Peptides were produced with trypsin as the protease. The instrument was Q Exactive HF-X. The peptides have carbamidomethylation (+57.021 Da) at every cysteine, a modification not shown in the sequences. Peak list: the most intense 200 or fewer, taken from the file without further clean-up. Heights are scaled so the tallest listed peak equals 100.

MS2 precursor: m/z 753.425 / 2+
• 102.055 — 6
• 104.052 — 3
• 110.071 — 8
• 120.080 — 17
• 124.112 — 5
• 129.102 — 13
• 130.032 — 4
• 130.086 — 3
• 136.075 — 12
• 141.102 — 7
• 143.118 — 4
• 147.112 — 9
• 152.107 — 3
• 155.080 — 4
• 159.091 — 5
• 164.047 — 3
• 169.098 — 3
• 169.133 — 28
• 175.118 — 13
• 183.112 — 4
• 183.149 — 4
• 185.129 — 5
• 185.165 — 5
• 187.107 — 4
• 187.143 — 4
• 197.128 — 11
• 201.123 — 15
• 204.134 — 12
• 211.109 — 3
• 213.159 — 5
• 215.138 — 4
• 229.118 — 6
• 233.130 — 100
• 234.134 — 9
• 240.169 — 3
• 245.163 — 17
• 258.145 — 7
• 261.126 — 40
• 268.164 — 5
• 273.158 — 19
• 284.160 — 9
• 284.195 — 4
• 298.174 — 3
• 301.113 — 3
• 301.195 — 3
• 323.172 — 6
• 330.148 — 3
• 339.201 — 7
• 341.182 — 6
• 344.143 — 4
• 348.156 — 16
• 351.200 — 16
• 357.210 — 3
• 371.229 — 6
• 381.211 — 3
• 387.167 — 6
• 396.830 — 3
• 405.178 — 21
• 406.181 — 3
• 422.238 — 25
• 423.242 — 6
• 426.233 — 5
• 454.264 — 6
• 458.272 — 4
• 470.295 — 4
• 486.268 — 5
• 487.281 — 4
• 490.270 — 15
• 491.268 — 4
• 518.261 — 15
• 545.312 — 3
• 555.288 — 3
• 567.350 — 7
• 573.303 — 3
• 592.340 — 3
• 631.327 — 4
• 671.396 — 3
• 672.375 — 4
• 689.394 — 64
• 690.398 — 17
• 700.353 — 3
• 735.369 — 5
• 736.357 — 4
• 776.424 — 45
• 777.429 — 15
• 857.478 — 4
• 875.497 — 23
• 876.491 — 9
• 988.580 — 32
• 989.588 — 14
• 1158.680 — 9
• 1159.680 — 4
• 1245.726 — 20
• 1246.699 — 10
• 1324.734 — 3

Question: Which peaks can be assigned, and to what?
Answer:
147.112 → y1
204.134 → y2
351.200 → y3
422.238 → y4
592.340 → y6
689.394 → y7
776.424 → y8
875.497 → y9
988.580 → y10
1158.680 → y12
1245.726 → y13
261.126 → b2
348.156 → b3
405.178 → b4
518.261 → b5
129.102 → y1-H2O
130.086 → y1-NH3
187.107 → y2-NH3
672.375 → y7-NH3
857.478 → y9-H2O
671.396 → y14-NH3++
197.128 → b2-CH4SO
284.160 → b3-CH4SO
330.148 → b3-H2O
341.182 → b4-CH4SO
387.167 → b4-H2O
454.264 → b5-CH4SO
567.350 → b6-CH4SO
233.130 → a2
490.270 → a5
155.080 → internal PG
183.112 → internal IS-H2O
185.129 → internal IA
185.165 → internal LV-CO
201.123 → internal IS
213.159 → internal LV
258.145 → internal ISG
268.164 → internal PGI
284.195 → internal GIL
339.201 → internal PGIA
371.229 → internal ISGI
486.268 → internal PGIAF
104.052 → imm(M)
120.080 → imm(F)
234.134 → a2 M+1
406.181 → b4 M+1
423.242 → y4 M+1
690.398 → y7 M+1
777.429 → y8 M+1
989.588 → y10 M+1
1159.680 → y12 M+1

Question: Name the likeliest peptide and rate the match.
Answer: M[Oxidation]ISGILVSPGIAFGK (secure)

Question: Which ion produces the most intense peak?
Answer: m/z 233.130 is a2: the first 2 residues (MI), charge 1+, minus CO.